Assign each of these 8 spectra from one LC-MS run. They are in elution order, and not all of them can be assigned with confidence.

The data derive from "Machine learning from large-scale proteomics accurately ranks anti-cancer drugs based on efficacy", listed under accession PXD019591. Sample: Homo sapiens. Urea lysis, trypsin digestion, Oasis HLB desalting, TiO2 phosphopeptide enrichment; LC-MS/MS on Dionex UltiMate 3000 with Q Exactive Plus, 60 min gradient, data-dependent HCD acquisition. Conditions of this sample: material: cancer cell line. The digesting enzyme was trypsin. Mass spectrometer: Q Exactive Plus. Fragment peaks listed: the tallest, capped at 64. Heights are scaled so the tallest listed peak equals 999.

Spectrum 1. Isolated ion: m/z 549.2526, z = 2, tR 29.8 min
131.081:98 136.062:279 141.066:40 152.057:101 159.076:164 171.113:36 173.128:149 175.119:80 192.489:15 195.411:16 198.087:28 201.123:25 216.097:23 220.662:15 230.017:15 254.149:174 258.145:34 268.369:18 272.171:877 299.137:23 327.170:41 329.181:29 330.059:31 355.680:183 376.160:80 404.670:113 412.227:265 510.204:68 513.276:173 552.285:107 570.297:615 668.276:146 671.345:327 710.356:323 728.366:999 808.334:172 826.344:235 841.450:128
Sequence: ASLGTGTAS(+79.97)PR (99%)
Annotation:
y2+: 272.171
y7-H3PO4+: 671.345
b3-H2O+: 254.149
y5-H3PO4+: 513.276
b2+: 159.076
SL-CO internal: 173.128
y6+: 668.276
y9-H3PO4+: 841.450
y8-H2O++: 404.670
a2+: 131.081
y1+: 175.119
y7-H2O++: 376.160
y4+: 510.204
b2-H2O+: 141.066
LG internal: 171.113
SLG internal: 258.145
b4+: 329.181
GTG-H2O internal: 198.087
SL internal: 201.123
GTG internal: 216.097

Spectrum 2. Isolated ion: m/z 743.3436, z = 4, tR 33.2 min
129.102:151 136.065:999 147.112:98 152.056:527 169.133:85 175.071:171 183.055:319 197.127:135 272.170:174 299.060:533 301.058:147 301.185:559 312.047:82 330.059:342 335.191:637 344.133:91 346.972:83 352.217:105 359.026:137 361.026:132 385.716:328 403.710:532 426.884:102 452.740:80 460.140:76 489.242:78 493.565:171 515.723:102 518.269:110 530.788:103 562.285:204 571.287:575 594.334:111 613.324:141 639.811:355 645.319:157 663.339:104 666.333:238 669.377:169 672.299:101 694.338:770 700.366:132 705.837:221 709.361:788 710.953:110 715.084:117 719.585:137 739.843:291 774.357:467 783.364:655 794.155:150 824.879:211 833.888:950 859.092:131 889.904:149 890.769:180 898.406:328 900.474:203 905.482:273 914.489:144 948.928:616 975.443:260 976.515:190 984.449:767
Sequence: DSPGRPVPVATETSS(+79.97)MHGANETPSGRPR (75%) / DSPGRPVPVATETS(+79.97)SMHGANETPSGRPR (15%)
Annotation under the best match:
y16-H3PO4++: 833.888
b7+: 709.361
y19-H3PO4++: 984.449
y15-H3PO4++: 783.364
y6++: 335.191
y18-H3PO4++: 948.928
y11++: 571.287
b8++: 403.710
y12++: 639.811
y7++: 385.716
y17-H3PO4++: 898.406
y14-H3PO4++: 739.843
b9+: 905.482
y11-H2O++: 562.285
b10+: 976.515
y2+: 272.170
a2+: 175.071
y6+: 669.377
PV internal: 197.127
y12+++: 426.884
PV-CO internal: 169.133

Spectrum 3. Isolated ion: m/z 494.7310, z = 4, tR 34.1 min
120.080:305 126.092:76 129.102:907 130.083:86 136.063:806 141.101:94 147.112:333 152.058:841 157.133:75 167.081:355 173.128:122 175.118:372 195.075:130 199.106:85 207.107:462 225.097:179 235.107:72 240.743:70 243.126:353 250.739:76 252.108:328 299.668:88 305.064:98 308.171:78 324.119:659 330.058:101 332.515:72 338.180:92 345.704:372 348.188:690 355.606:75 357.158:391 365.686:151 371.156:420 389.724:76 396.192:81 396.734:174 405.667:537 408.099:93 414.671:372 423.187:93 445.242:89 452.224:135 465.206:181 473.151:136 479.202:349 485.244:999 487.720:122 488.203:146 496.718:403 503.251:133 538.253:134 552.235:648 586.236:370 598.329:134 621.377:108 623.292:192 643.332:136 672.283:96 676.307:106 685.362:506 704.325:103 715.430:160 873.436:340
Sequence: HS(+79.97)VSIHSFQSTSLHNSK (70%) / HSVS(+79.97)IHSFQSTSLHNSK (25%)
Annotation under the best match:
y4+: 485.244
y1-H2O+: 129.102
y3+: 348.188
b9++: 552.235
b7-H2O++: 405.667
y6+: 685.362
b6++: 371.156
b7++: 414.671
b5-H2O+: 586.236
y4++: 243.126
b8-H2O++: 479.202
y8+: 873.436
y1+: 147.112
HN internal: 252.108
Imm-F: 120.080
HS internal: 225.097
b7-H3PO4++: 365.686
b8++: 488.203
b6-H3PO4+: 643.332
b4-H2O+: 473.151
SLHN internal: 452.224
y5+: 598.329
b9-H3PO4++: 503.251
b2+: 305.064
SIH internal: 338.180
y5++: 299.668
SF internal: 235.107

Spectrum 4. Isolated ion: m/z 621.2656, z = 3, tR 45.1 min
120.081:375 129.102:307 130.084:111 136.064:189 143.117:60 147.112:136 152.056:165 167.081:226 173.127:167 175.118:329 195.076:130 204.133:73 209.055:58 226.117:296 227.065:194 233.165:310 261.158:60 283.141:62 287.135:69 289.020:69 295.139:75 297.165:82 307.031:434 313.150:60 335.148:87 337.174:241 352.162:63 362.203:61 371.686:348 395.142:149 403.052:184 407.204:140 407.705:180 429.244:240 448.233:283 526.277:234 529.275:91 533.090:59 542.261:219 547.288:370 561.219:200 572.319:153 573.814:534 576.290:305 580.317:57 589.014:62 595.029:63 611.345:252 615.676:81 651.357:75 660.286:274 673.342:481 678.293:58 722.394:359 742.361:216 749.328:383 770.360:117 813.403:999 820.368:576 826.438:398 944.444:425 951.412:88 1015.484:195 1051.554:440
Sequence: ARS(+79.97)PSVAAMAS(+79.97)PQLC(+57.02)R (98%)
Annotation:
y7-H3PO4+: 813.403
b8+: 820.368
y5+: 673.342
y8-H3PO4+: 944.444
b7+: 749.328
b8-H3PO4+: 722.394
y6-H3PO4++: 371.686
y1+: 175.118
y4+: 576.290
PQ internal: 226.117
y3+: 448.233
b6-H2O+: 660.286
y5++: 337.174
y6-H3PO4+: 742.361
b5-H2O+: 561.219
y9-H3PO4+: 1015.484
b3+: 395.142
y7-H3PO4++: 407.204
b9+: 951.412
y2+: 335.148
b3-H3PO4+: 297.165
b7-H3PO4+: 651.357
b6+: 678.293
b6-H3PO4+: 580.317

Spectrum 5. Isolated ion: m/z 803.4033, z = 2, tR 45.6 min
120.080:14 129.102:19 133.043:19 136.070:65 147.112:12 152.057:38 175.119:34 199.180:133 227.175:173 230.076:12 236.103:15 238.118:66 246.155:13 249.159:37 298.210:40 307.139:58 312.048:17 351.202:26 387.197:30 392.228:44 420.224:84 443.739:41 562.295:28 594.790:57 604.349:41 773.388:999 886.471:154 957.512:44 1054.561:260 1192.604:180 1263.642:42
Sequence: LLASS(+79.97)PALPSSGAQAR (95%)
Annotation:
y8+: 773.388
y11+: 1054.561
b2+: 227.175
y9+: 886.471
a2+: 199.180
y10+: 957.512
y9++: 443.739
b3+: 298.210
y1+: 175.119
y8++: 387.197
y12-H3PO4++: 562.295
y2+: 246.155

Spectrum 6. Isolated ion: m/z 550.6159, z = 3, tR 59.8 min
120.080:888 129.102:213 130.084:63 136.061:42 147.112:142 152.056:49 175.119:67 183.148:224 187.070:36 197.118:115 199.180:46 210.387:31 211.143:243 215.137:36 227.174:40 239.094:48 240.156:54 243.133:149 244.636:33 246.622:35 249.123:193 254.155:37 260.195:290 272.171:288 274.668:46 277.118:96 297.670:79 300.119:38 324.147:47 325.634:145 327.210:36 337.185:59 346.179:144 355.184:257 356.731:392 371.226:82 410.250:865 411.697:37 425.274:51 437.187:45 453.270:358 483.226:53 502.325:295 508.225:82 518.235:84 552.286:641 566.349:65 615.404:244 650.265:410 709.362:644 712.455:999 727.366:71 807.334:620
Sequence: GRLT(+79.97)PSDMPLLELK (99%)
Annotation:
y6+: 712.455
b4-H3PO4+: 410.250
b7-H3PO4+: 709.362
b7+: 807.334
y6++: 356.731
PLLE internal: 453.270
y4+: 502.325
y2+: 260.195
b7-H3PO4++: 355.184
y5+: 615.404
PL internal: 211.143
PL-CO internal: 183.148
y1-H2O+: 129.102
LE internal: 243.133
y1+: 147.112
y3-H2O+: 371.226
b4+: 508.225
b6-H3PO4++: 297.670
PLLEL internal: 566.349
y1-NH3+: 130.084
LL-CO internal: 199.180
LL internal: 227.174
PSD internal: 300.119
b5-H3PO4++: 254.155
LE-CO internal: 215.137
b3+: 327.210

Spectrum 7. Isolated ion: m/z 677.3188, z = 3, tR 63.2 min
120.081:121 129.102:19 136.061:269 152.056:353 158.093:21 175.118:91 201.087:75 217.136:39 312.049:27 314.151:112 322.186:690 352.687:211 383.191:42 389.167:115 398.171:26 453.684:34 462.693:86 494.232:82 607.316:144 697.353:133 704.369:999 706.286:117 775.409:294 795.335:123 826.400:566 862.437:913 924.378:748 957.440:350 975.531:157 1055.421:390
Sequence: S(+79.97)RADLTAEMISAPLGDFR (85%) / SRADLT(+79.97)AEMISAPLGDFR (15%)
Annotation under the best match:
y6+: 704.369
y8+: 862.437
b8+: 924.378
y2+: 322.186
b8-H3PO4+: 826.400
b9+: 1055.421
b9-H3PO4+: 957.440
y7+: 775.409
y6++: 352.687
y5+: 607.316
b7-H3PO4+: 697.353
b7+: 795.335
Imm-F: 120.081
b6-H2O+: 706.286
b7-H2O++: 389.167
y1+: 175.118
b8++: 462.693
y4+: 494.232
AE internal: 201.087
PLGD internal: 383.191
b8-H2O++: 453.684
b7++: 398.171
y1-NH3+: 158.093

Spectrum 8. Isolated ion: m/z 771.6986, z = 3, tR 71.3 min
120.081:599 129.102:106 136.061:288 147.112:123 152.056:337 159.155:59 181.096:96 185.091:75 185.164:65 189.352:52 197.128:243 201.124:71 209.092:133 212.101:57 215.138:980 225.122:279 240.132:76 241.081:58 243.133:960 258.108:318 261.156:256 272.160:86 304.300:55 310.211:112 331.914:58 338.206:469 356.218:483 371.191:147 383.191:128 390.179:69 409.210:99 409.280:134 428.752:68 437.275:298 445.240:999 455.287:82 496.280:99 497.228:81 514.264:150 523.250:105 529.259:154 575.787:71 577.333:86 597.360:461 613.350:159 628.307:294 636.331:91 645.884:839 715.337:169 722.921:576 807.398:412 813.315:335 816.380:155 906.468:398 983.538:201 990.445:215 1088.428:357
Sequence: ELLVSALQELESSTSNS(+79.97)PSNK (98%)
Annotation:
y4+: 445.240
a2+: 215.138
b2+: 243.133
b3+: 356.218
b3-H2O+: 338.206
y10+: 1088.428
y7+: 813.315
QE internal: 258.108
b4-H2O+: 437.275
y6-H3PO4+: 628.307
b2-H2O+: 225.122
y2+: 261.156
y10-H3PO4+: 990.445
b9+: 983.538
y7-H3PO4+: 715.337
b6+: 613.350
y8-H3PO4+: 816.380
y5-H3PO4+: 514.264
LQE internal: 371.191
y1+: 147.112
y1-H2O+: 129.102
SAL internal: 272.160
b4+: 455.287
PS internal: 185.091